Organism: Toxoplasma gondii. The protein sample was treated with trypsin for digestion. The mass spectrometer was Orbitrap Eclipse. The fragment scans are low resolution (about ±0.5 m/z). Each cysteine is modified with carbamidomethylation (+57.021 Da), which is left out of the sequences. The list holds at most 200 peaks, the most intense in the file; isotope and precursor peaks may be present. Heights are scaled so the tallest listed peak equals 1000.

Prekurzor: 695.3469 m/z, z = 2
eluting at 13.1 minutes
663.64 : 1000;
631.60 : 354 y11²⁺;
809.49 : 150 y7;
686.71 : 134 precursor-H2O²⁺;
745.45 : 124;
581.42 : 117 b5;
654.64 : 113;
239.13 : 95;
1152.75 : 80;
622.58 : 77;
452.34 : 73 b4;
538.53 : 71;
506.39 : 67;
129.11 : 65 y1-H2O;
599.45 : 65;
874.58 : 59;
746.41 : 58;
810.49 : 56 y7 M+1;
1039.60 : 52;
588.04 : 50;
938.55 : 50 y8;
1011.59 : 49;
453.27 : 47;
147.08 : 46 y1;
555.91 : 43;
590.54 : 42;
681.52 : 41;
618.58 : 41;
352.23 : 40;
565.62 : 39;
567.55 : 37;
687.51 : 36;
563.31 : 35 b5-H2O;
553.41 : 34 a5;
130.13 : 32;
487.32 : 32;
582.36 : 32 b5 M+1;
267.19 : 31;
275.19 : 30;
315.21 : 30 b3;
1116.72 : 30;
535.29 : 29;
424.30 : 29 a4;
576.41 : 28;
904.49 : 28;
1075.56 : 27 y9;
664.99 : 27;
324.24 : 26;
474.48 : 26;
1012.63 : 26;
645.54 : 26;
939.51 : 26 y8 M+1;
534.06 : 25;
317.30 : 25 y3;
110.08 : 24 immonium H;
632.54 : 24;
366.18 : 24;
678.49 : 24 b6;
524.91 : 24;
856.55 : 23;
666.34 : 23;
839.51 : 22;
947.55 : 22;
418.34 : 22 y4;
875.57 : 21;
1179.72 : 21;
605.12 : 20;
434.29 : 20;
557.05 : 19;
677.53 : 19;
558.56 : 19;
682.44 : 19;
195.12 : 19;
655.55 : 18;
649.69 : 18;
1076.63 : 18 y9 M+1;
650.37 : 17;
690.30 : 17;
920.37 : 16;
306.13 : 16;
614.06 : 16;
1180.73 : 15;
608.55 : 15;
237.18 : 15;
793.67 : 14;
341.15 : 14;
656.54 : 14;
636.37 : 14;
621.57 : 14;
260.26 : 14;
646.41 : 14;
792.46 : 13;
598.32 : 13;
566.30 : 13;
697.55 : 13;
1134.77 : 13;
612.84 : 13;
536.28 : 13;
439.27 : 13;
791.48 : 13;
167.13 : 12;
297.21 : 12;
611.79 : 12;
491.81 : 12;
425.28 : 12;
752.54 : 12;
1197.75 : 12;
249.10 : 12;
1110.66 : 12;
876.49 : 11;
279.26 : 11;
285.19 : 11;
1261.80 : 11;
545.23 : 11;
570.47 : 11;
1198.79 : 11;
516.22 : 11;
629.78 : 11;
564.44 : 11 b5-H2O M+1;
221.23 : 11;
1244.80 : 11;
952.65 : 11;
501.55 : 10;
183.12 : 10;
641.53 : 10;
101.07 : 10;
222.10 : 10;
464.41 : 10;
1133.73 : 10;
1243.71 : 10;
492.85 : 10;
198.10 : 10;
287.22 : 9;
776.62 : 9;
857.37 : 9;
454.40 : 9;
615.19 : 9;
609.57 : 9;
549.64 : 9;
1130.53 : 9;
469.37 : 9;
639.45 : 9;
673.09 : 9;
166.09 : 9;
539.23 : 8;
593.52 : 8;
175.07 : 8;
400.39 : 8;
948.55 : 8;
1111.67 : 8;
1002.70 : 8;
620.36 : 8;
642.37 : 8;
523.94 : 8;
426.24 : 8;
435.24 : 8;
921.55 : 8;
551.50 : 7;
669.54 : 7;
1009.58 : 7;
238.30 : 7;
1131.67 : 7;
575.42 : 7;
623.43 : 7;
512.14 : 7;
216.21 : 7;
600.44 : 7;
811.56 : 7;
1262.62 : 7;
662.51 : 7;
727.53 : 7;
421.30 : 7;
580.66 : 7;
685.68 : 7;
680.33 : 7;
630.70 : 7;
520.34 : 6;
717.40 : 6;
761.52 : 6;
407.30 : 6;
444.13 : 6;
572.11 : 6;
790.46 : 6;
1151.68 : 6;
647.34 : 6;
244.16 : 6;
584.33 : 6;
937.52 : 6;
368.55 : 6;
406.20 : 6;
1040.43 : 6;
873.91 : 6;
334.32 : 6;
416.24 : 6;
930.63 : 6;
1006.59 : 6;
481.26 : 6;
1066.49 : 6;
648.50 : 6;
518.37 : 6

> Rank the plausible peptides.
KSVHEPM[Oxidation]M[Oxidation]TGLK
P(correct): 99%

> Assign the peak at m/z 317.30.
The signal at m/z 317.30 corresponds to y3, namely the last 3 residues (GLK), charge 1+.